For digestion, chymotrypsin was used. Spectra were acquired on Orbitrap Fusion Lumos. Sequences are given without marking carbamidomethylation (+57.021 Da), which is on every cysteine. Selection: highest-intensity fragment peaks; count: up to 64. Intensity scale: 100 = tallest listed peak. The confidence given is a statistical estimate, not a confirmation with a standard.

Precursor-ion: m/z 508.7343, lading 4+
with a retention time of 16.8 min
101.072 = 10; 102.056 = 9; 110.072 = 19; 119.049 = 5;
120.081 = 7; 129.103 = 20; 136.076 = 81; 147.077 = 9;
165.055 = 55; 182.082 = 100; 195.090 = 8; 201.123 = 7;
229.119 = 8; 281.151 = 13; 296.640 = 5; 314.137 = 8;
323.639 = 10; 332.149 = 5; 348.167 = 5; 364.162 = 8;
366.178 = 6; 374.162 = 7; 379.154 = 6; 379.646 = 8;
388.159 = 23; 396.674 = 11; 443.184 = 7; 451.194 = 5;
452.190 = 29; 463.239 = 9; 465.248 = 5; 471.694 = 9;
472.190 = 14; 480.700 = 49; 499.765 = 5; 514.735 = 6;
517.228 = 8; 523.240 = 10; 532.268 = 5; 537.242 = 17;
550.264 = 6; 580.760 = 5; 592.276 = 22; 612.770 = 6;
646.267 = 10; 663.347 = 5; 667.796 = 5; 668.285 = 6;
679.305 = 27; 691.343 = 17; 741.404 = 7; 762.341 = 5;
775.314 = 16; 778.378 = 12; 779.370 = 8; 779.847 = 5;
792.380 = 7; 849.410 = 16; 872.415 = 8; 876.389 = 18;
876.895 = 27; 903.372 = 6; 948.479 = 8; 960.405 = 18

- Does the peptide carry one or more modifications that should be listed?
  No, nothing to report.

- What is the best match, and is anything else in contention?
  GHHGQEEQGLSPEHVEVY (confident, 99%)

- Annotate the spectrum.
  {"101.07": "imm Q", "102.06": "imm E", "110.07": "imm H", "136.08": "imm Y", "182.08": "y1", "195.09": "b2", "201.12": "internal LS", "229.12": "internal VE", "281.15": "y2", "314.14": "b3-H2O", "323.64": "b6 2+", "332.15": "b3", "348.17": "internal EHV-H2O", "364.16": "internal PEH", "366.18": "internal EHV", "379.15": "b7-H2O 2+", "379.65": "b7-NH3 2+", "388.16": "b7 2+", "443.18": "b8-H2O 2+", "451.19": "internal SPEH", "452.19": "b8 2+", "465.25": "internal HVEV", "471.69": "b9-H2O 2+", "472.19": "b9-NH3 2+", "480.70": "b9 2+", "517.23": "b5", "537.24": "b10 2+", "580.76": "b11 2+", "592.28": "internal PEHVE", "646.27": "b6", "691.34": "internal PEHVEV", "762.34": "b14 2+", "775.31": "b7", "872.42": "y7", "876.39": "b16 2+", "876.90": "b16 2+ 13C", "903.37": "b8", "960.41": "b9"}

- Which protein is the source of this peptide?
  Protamine-2 (PRM2, P04554), residues 27 to 44.